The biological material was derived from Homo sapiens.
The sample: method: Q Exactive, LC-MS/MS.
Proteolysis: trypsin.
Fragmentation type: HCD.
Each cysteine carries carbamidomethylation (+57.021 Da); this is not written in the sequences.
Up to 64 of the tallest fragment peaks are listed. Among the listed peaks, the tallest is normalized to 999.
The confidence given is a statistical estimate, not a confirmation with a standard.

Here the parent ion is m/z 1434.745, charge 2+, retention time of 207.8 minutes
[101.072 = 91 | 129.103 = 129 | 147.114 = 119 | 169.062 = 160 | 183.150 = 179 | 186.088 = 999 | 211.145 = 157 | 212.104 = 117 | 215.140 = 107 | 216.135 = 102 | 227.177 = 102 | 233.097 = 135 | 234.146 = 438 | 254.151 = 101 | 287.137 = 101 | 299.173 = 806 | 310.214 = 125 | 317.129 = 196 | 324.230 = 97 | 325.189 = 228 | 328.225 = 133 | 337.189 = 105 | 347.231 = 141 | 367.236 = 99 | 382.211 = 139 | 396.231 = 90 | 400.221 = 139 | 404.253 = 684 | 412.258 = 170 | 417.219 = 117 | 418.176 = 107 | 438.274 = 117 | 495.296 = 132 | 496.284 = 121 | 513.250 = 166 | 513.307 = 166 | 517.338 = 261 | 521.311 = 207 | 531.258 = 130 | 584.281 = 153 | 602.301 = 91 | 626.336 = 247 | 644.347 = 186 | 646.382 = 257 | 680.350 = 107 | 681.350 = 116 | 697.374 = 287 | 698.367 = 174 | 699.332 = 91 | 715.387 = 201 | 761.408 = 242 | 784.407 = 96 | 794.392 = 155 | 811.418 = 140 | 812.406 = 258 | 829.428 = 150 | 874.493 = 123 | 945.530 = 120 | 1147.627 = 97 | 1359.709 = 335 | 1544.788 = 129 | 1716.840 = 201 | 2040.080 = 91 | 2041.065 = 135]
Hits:
- GQILTMANPIIGN(deam)GGAPDTTALDELGLSK 0.99
Explained intensity: 79% | Backbone bonds with an ion: 20 of 28 | Protein match: Carbamoyl-phosphate synthase [ammonia], mitochondrial (CPS1, P31327) | Position in protein: 91-119 | Measured neutral mass: 2867.475 Da | Order not shown by the fragments: G1-Q2, P9-I11, G12-N13, G14-A16, P17-D18
Fragment annotation:
147.114,y1
234.146,y2
347.231,y3
404.253,y4
517.338,y5
646.382,y6
761.408,y7
874.493,y8
945.530,y9
1147.627,y11
1359.709,y13
1544.788,y16
1716.840,y18
186.088,b2
299.173,b3
412.258,b4
513.307,b5
644.347,b6
715.387,b7
829.428,b8
129.103,y1-H2O
216.135,y2-H2O
169.062,b2-NH3
495.296,b5-H2O
496.284,b5-NH3
626.336,b6-H2O
697.374,b7-H2O
811.418,b8-H2O
812.406,b8-NH3
183.150,int PI-CO
211.145,int PI
212.104,int NP
215.140,int LT
227.177,int IL
233.097,int TM
310.214,int ILT-H2O
317.129,int MAN
324.230,int PII
325.189,int NPI
328.225,int ILT
417.219,int LTMA
418.176,int TMAN
438.274,int NPII
101.072,immonium Q